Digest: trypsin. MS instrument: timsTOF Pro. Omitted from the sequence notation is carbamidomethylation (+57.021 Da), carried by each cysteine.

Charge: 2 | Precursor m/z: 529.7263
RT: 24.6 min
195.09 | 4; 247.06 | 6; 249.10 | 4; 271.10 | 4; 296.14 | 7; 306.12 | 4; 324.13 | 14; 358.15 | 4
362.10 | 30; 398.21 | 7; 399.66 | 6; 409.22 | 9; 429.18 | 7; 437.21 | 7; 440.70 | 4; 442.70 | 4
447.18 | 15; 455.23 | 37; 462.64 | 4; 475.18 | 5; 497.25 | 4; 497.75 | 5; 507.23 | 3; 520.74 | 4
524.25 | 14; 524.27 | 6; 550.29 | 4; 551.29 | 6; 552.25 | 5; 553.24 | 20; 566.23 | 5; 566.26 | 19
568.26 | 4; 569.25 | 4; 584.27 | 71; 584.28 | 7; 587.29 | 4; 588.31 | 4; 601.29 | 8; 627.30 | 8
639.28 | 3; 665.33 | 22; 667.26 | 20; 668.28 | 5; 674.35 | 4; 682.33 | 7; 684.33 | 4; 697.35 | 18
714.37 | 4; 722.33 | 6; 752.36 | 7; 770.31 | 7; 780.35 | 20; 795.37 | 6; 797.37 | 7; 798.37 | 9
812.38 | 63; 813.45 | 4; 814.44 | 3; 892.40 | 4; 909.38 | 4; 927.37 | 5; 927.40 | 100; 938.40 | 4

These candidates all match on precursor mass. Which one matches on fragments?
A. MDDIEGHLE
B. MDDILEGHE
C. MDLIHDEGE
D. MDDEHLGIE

Answer: A, MDDIEGHLE. Matched b and y ions by option: 9 for A, 6 for B, 2 for C and 5 for D.

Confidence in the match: 99%
Peak annotations: y8 927.40, y5 584.27, y7 812.38, y4 455.23, b3 362.10, y5-H2O 566.26, y6 697.35, int(EGH) 324.13, y4-H2O 437.21, y3 398.21, b7++ 399.66, b4 475.18, y8-H2O 909.38